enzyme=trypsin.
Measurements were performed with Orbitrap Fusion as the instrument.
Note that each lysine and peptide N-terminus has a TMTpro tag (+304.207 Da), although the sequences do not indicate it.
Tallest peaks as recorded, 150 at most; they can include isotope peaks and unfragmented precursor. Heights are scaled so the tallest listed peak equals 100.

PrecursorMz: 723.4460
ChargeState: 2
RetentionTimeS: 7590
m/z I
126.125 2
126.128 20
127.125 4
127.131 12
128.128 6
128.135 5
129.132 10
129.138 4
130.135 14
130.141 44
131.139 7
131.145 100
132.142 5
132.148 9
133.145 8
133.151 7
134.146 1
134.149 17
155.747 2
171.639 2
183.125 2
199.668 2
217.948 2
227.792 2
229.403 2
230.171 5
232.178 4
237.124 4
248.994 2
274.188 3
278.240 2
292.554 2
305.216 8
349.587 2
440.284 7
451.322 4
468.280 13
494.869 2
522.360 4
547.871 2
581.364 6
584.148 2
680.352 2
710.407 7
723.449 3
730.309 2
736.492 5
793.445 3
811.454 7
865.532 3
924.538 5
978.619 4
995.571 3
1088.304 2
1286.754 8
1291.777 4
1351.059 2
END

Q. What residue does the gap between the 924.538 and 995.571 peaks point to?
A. A difference of 71.033 is observed; it matches alanine (A), residue mass 71.037.

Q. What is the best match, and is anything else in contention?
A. YIETLAK (prob. 99%)

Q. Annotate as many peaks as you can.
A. 126.125 -> reporter ion, 126.128 -> reporter ion, 127.125 -> reporter ion, 127.131 -> reporter ion, 128.128 -> reporter ion, 128.135 -> reporter ion, 129.132 -> reporter ion, 129.138 -> reporter ion, 130.135 -> reporter ion, 130.141 -> reporter ion, 131.139 -> reporter ion, 131.145 -> reporter ion, 132.142 -> reporter ion, 132.148 -> reporter ion, 133.145 -> reporter ion, 133.151 -> reporter ion, 134.146 -> reporter ion, 134.149 -> reporter ion, 305.216 -> cleaved tag, 440.284 -> a1, 451.322 -> y1, 468.280 -> b1, 522.360 -> y2, 581.364 -> b2, 710.407 -> b3, 723.449 -> parent^2, 736.492 -> y4, 793.445 -> b4-H2O, 811.454 -> b4, 865.532 -> y5, 924.538 -> b5, 978.619 -> y6, 995.571 -> b6

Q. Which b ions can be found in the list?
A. b1, b2, b3, b4, b5 and b6.

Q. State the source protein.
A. CLIP-associating protein 2 (Clasp2, Q8BRT1), residues 791 to 797.

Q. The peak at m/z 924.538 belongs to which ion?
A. The ion b5 gives the peak at m/z 924.538; it corresponds to the first 5 residues (YIETL), charge 1+.